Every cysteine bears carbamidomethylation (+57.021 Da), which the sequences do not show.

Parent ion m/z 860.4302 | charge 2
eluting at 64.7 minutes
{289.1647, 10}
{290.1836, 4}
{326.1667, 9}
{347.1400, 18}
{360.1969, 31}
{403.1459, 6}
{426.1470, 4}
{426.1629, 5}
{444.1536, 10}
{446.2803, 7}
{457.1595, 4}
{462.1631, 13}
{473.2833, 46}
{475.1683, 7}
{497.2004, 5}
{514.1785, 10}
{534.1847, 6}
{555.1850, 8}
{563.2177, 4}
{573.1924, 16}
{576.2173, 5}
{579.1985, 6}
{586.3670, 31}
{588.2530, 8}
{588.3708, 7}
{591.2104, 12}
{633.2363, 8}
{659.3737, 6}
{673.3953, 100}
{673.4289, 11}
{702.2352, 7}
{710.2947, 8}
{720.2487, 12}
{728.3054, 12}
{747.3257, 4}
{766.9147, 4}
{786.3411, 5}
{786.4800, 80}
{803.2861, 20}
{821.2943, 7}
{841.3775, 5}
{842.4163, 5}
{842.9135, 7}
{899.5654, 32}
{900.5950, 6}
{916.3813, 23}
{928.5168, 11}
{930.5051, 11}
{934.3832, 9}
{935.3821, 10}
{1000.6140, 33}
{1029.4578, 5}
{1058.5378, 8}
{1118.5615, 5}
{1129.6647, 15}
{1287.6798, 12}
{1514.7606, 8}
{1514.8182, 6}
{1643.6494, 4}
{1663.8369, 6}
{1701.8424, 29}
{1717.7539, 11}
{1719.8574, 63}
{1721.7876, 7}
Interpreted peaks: 289.16 is y2, 360.20 is y3, 473.28 is y4, 586.37 is y5, 673.40 is y6, 786.48 is y7, 899.57 is y8, 1000.61 is y9, 1129.66 is y10, 347.14 is b4, 462.16 is b5, 591.21 is b6, 720.25 is b7, 821.29 is b8, 934.38 is b9, 1514.76 is y14-NH3, 444.15 is b5-H2O, 573.19 is b6-H2O, 702.24 is b7-H2O, 803.29 is b8-H2O, 916.38 is b9-H2O, 1029.46 is b10-H2O, 1719.86 is prec, 403.15 is int GTDE, 475.17 is int TDEE, 935.38 is b9 isotope
Shortlist:
1. GMGTDEETIISILANR: almost certain
PTMs: none
Molecular formula: C71H122N20O27S
Error: -2.9 ppm
Intensity explained: 69%
Precursor neutral mass: 1718.846 Da
Order not fixed by the main ion series: G1-T4, N15-R16

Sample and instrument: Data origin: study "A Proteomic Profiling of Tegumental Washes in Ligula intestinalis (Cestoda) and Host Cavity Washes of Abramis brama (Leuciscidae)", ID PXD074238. Conditions of this sample: extract: PBS wash with protease inhibitors. Enzyme: trypsin. MS/MS acquired on timsTOF Pro.